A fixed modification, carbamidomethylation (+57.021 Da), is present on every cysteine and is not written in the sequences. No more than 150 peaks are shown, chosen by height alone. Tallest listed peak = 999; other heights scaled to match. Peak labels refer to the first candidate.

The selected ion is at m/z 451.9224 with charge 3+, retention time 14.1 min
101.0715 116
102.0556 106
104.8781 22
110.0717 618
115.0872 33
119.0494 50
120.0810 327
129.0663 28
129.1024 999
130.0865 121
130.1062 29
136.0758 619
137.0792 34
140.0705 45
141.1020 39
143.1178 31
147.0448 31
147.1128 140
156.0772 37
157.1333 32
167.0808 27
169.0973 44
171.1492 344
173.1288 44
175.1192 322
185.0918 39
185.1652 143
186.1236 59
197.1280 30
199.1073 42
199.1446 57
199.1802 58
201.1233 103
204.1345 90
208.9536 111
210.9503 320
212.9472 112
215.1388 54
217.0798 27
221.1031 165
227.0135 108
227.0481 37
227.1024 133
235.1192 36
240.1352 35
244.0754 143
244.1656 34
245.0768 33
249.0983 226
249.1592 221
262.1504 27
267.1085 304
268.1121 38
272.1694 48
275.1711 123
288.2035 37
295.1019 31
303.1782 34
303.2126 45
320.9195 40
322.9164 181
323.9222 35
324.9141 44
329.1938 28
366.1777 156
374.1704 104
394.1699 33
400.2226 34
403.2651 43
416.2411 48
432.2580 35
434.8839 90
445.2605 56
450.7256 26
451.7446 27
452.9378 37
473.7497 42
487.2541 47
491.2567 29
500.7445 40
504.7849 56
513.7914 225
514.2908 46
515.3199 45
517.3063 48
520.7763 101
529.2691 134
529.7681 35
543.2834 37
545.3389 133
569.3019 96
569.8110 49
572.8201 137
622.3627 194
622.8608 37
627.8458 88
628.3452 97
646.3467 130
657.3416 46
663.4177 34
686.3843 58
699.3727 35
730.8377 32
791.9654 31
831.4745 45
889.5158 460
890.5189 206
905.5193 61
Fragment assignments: E immonium = 102.0556; H immonium = 110.0717; F immonium = 120.0810; y1-H2O = 129.1024; y1-NH3 = 130.0865; y1-H2O+i = 130.1062; y1 = 147.1128; a2 = 171.1492; y2-H2O = 186.1236; b2 = 199.1446; y2 = 204.1345; y3 = 275.1711; int VEH = 366.1777; int PEF = 374.1704; y4 = 403.2651; y8²⁺ = 445.2605; int PEFL = 487.2541; y9-H2O²⁺ = 504.7849; y9²⁺ = 513.7914; y9²⁺+i = 514.2908; y10-H2O²⁺ = 569.3019; y11²⁺ = 627.8458; y11²⁺+i = 628.3452; y6 = 663.4177; int PEFLKA = 686.3843; y8 = 889.5158; y8+i = 890.5189
Interpretation: VVEHPEFLKAGK
Conf.: almost certain, 99%
Mass error: +0.1 ppm
Bond coverage: 9 of 11
Organism: Homo sapiens
Measured neutral mass: 1352.745 Da
Order taken from the database: P5-E6, F7-L8

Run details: This one is from Homo sapiens. Conditions of this sample: material: peripheral blood mononuclear cells; treatment: inflammatory stimulation plus dexamethasone; extract: cytoplasmic proteins. Fragmentation: HCD.